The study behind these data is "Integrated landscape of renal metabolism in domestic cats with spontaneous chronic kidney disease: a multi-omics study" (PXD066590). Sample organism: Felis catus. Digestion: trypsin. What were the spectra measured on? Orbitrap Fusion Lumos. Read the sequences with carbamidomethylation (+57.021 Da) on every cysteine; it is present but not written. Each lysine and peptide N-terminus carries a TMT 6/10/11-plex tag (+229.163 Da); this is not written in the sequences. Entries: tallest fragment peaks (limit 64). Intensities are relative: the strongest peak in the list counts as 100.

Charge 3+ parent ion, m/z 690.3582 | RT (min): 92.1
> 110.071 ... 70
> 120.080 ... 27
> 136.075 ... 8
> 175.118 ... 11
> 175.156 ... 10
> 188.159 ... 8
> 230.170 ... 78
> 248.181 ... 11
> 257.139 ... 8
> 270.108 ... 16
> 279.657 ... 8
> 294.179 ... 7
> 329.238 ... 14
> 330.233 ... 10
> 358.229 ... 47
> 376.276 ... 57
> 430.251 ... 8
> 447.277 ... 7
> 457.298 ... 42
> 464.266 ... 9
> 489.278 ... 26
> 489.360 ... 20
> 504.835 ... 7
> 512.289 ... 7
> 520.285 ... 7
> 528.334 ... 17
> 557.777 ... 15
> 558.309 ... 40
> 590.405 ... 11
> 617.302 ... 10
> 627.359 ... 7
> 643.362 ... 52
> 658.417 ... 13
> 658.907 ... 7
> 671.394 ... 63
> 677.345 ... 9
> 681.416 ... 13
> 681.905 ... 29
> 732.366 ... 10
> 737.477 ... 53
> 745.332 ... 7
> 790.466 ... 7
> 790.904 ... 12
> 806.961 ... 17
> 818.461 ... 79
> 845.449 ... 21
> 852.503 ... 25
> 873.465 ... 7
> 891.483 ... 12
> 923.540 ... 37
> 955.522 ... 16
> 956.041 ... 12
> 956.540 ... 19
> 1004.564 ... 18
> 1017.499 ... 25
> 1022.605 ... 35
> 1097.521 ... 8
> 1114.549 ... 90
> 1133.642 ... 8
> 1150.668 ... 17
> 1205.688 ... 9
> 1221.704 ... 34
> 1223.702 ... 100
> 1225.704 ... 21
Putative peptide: EAQLFHPGDLQDLSNR (99%)
Modified residues: only the fixed ones | Formula: C87[13C]4H142N25[15N]O29 | Theoretical neutral mass: 2068.0541 Da | Explained intensity: 42% | Cleavages seen: 10 of 15 | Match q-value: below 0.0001 | Source protein: LIM domain 7 (LMO7, A0ABI7W017) | Residues: 84-99
Annotated peaks:
> 110.071 ... 70 "immonium H"
> 120.080 ... 27 "immonium F"
> 136.075 ... 8 "?"
> 175.118 ... 11 "y1"
> 175.156 ... 10 "?"
> 188.159 ... 8 "?"
> 230.170 ... 78 "tag ion"
> 248.181 ... 11 "?"
> 257.139 ... 8 "?"
> 270.108 ... 16 "int(PGD)"
> 279.657 ... 8 "?"
> 294.179 ... 7 "?"
> 329.238 ... 14 "?"
> 330.233 ... 10 "?"
> 358.229 ... 47 "?"
> 376.276 ... 57 "?"
> 430.251 ... 8 "b2"
> 447.277 ... 7 "?"
> 457.298 ... 42 "?"
> 464.266 ... 9 "?"
> 489.278 ... 26 "y4"
> 489.360 ... 20 "?"
> 504.835 ... 7 "?"
> 512.289 ... 7 "?"
> 520.285 ... 7 "?"
> 528.334 ... 17 "?"
> 557.777 ... 15 "y10(2+)"
> 558.309 ... 40 "b3"
> 590.405 ... 11 "?"
> 617.302 ... 10 "y11-18(2+)"
> 627.359 ... 7 "?"
> 643.362 ... 52 "?"
> 658.417 ... 13 "?"
> 658.907 ... 7 "?"
> 671.394 ... 63 "b4"
> 677.345 ... 9 "?"
> 681.416 ... 13 "?"
> 681.905 ... 29 "?"
> 732.366 ... 10 "y6"
> 737.477 ... 53 "?"
> 745.332 ... 7 "?"
> 790.466 ... 7 "a5"
> 790.904 ... 12 "b12(2+)"
> 806.961 ... 17 "?"
> 818.461 ... 79 "b5"
> 845.449 ... 21 "y7"
> 852.503 ... 25 "?"
> 873.465 ... 7 "?"
> 891.483 ... 12 "?"
> 923.540 ... 37 "?"
> 955.522 ... 16 "b6"
> 956.041 ... 12 "?"
> 956.540 ... 19 "?"
> 1004.564 ... 18 "?"
> 1017.499 ... 25 "y9"
> 1022.605 ... 35 "?"
> 1097.521 ... 8 "y10-17"
> 1114.549 ... 90 "y10"
> 1133.642 ... 8 "?"
> 1150.668 ... 17 "?"
> 1205.688 ... 9 "?"
> 1221.704 ... 34 "?"
> 1223.702 ... 100 "?"
> 1225.704 ... 21 "?"